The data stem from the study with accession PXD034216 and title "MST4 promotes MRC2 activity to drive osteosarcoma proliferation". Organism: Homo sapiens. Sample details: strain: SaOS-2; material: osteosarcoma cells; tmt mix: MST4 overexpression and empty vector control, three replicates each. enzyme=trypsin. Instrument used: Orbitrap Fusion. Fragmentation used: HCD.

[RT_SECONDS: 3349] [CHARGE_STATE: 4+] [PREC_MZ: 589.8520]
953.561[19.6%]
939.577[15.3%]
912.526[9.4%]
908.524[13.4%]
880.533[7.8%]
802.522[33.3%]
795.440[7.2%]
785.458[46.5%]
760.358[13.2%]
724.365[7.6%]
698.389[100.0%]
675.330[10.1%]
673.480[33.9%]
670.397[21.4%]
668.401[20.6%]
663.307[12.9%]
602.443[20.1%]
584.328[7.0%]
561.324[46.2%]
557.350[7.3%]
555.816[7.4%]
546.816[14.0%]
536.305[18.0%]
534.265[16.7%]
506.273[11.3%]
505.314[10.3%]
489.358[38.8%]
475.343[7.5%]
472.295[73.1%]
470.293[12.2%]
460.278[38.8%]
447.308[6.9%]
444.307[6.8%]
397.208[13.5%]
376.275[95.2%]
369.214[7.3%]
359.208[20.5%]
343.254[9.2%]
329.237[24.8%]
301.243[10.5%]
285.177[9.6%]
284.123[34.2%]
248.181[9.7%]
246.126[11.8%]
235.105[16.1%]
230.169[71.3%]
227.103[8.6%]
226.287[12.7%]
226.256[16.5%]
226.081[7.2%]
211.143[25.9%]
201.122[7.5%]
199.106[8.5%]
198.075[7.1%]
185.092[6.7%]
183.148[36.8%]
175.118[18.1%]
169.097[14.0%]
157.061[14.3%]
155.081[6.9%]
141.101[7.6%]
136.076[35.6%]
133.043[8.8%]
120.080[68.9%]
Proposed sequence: (+229.16)-ELPEPILPADLHEALLK(+229.16) (very strong, 99%)
Chemical formula: C104[13C]8H184N22[15N]2O30; Mass error: -1.3 ppm; Share of listed intensity explained: 47%; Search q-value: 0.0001; Residues whose order the peaks leave open: P3-E4, L7-L11
Fragment ions: {"y1": 376.275, "y2": 489.358, "y3": 602.443, "y4": 673.480, "y5": 802.522, "y6": 939.577, "y6²⁺": 470.293, "b1": 359.208, "b2": 472.295, "b4": 698.389, "b5": 795.440, "b6": 908.524, "a4": 670.397, "a6": 880.533, "int(PAD)": 284.123, "int(LPAD)": 397.208, "int(PADLH)": 534.265, "int(PADLHE)": 663.307, "tag ion": 230.169}